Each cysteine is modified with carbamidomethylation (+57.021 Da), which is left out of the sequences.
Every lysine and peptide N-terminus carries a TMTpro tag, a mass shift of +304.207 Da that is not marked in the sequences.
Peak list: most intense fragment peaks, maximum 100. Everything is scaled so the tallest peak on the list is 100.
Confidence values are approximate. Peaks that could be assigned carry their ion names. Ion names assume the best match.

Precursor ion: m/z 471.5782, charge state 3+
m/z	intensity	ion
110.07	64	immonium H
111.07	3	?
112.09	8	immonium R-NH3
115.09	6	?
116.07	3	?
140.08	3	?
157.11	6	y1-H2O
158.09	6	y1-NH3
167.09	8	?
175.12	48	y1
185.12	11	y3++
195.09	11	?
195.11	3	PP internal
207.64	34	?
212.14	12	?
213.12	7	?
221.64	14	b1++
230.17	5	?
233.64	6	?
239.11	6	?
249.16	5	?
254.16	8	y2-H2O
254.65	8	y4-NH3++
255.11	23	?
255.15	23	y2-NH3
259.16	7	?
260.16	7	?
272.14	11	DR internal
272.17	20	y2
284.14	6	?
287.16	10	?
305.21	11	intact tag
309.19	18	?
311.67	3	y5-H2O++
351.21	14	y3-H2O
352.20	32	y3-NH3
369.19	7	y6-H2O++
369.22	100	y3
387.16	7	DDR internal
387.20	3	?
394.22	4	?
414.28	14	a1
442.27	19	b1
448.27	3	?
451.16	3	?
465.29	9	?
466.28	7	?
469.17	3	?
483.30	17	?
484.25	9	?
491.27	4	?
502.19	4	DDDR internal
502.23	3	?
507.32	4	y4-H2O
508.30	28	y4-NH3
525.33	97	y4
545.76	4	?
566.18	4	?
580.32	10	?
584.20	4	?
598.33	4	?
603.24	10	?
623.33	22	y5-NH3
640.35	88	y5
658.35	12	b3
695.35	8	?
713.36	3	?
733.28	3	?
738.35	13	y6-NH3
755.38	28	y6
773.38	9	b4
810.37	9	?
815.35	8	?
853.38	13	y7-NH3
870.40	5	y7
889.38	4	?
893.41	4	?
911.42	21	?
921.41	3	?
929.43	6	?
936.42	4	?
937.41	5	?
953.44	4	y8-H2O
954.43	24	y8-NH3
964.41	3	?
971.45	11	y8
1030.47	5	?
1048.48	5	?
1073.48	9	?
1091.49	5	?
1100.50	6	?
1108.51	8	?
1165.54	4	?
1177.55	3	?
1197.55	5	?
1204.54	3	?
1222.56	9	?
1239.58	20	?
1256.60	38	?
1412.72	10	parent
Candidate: HTDDDRPPR - firm, 99%
Chemical formula: C52[13C]7H94N18[15N]2O20; Monoisotopic mass: 1411.7129 Da; Matched intensity: 63%; Backbone bonds with an ion: 8 of 8; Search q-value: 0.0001; Source protein: Eukaryotic translation initiation factor 3 subunit A (Eif3a, P23116); Location: 1011-1019; Organism: Mus musculus; Observed mass: 1411.713 Da; Order taken from the database: none

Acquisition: In terms of species, the sample is from Mus musculus. The sample: material: chondrocytes; extract: total protein (unenriched); fraction: 08. Digestion protease: trypsin. Instrument = Orbitrap Fusion Lumos.